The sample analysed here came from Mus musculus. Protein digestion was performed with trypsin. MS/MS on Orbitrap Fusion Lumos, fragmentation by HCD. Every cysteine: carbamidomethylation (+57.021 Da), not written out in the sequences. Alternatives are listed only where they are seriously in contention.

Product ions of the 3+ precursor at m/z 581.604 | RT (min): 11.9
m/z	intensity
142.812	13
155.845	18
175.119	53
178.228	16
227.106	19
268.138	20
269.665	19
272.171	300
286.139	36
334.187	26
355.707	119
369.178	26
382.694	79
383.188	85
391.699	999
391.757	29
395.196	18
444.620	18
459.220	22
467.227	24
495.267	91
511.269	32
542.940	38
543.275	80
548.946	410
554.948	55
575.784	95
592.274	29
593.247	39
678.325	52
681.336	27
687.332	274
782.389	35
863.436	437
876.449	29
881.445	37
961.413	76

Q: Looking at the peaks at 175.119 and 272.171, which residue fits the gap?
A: Measured gap 97.052 versus residue mass 97.053: a match to proline (P).

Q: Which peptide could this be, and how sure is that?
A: QRPREDPAAEPGS[Phospho]PR
Confidence: high
Runners-up: none in contention

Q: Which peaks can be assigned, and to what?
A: 175.119 -> y1 | 268.138 -> b2-NH3 | 269.665 -> b4++ | 272.171 -> y2 | 334.187 -> b5++ | 369.178 -> internal PAAE | 382.694 -> b6-H2O++ | 383.188 -> b6-NH3++ | 391.699 -> b6++ | 467.227 -> b8-NH3++ | 495.267 -> y5-H3PO4 | 511.269 -> b9++ | 548.946 -> parent-H3PO4+++ | 575.784 -> b10++ | 593.247 -> y5 | 687.332 -> b13-H3PO4++ | 782.389 -> b6 | 863.436 -> y9-H3PO4 | 961.413 -> y9

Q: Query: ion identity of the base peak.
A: You are looking at b6++ at m/z 391.699, which corresponds to the first 6 residues (QRPRED), charge 2+.

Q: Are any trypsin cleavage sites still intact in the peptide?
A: The missed-cleavage count is 1, with no cut after R4.

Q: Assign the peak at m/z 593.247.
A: Ion y5 is the peak at m/z 593.247: the last 5 residues (PGSPR), charge 1+.